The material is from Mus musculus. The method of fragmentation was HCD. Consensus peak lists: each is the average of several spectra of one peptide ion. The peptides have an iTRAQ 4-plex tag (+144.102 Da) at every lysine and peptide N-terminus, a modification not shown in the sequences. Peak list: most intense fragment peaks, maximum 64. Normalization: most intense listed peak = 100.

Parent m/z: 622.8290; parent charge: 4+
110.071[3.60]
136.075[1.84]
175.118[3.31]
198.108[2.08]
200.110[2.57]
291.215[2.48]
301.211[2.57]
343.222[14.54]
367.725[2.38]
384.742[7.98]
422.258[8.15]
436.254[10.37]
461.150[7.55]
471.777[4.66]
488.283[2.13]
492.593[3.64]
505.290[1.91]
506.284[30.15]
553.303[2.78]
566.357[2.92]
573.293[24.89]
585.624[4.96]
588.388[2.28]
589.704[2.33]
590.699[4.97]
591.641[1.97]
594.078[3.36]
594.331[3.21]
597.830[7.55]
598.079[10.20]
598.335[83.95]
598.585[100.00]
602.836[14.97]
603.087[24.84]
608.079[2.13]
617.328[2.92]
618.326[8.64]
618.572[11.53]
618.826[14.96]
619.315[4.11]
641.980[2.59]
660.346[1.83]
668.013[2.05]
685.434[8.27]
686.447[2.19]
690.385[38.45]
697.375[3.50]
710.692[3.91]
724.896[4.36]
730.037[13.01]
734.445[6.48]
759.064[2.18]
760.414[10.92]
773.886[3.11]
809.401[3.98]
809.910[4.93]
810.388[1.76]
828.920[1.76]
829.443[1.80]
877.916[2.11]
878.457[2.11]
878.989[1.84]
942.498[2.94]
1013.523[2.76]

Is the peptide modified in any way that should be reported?
Yes, report phosphorylation on S9.

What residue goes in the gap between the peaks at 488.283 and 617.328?
The match is glutamate (E): gap 129.045, residue mass 129.043.

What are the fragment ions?
m/z 175.12: y1+
m/z 488.28: y4+
m/z 617.33: y5+
m/z 942.50: y8+
m/z 1013.52: y9+
m/z 690.39: y12++
m/z 809.40: y14++
m/z 877.92: y15++
m/z 585.62: y15+++
m/z 730.04: y20+++
m/z 301.21: b1+
m/z 566.36: b4+
m/z 734.45: b6+
m/z 367.73: b6++
m/z 436.25: b7++
m/z 471.78: b8++
m/z 660.35: b11++
m/z 492.59: b12+++
m/z 591.64: b15+++
m/z 710.69: b18+++
m/z 760.41: y14-H3PO4++
m/z 506.28: b9-H3PO4++
m/z 878.46: b15-NH3++
m/z 598.34: p-H3PO4++++
m/z 618.33: p-H2O++++
m/z 618.57: p-NH3++++
m/z 110.07: H immonium
m/z 598.59: p-H3PO4++++ isotope
m/z 618.83: p-NH3++++ isotope
m/z 809.91: y14++ isotope

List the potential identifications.
RPPAPAHAS[Phospho]PIRAPEVEELAR
Conf.: 99%
Alternatives: n/a

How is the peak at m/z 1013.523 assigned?
m/z 1013.523 represents y9+, namely the last 9 residues (APEVEELAR), charge 1+.

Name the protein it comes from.
Nestin (Nes, Q6P5H2), residues 161 to 181.

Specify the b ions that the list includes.
b1, b4, b6, b7, b8, b11, b12, b15 and b18.

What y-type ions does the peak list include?
y1, y4, y5, y8, y9, y12, y14, y15 and y20.